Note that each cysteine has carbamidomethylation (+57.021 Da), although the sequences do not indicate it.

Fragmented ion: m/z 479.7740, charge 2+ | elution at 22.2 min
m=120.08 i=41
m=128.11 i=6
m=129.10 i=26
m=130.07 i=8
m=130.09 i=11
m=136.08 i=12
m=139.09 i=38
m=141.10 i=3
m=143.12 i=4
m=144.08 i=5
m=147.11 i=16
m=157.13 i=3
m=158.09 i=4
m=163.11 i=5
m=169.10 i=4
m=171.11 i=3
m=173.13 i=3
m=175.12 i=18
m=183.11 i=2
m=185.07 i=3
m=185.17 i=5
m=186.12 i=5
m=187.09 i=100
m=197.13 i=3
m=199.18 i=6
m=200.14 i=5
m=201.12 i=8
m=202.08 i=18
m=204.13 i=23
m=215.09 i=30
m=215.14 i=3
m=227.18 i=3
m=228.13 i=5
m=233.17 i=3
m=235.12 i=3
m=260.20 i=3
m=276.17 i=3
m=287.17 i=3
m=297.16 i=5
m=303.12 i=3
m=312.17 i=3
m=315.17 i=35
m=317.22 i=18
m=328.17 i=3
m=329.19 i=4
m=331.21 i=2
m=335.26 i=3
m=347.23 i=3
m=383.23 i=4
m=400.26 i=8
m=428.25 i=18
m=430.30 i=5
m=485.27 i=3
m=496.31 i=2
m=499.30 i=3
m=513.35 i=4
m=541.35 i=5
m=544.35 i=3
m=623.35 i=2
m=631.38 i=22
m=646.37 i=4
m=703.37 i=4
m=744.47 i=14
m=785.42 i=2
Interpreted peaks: {"y1": 147.11, "y2": 204.13, "y3": 317.22, "y4": 430.30, "y5": 544.35, "y6": 631.38, "y7": 744.47, "b2": 215.09, "b3": 328.17, "y1-H2O": 129.10, "y1-NH3": 130.09, "y2-H2O": 186.12, "a2": 187.09, "ISN-H2O internal": 297.16, "ISN internal": 315.17, "ISNL internal": 428.25}
ID: [Delta:H(2)C(2)]-GMISNLLGK, probability 85%; another sequence or form, probability 15%
Calculated mass: 957.5317 Da
Error: +1.8 ppm
Organism: Homo sapiens
Measured neutral mass: 957.533 Da
Residues whose order the peaks leave open: G1-M2

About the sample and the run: The sample originates from Homo sapiens. Conditions of this sample: strain: Panc-1; material: pancreatic ductal adenocarcinoma cells; treatment: pull-down with bait Flag-PAI-1; extract: anti-Flag immunoprecipitate. Protein digestion was performed with trypsin. For these measurements the instrument was Q Exactive Plus and fragmentation was done by HCD.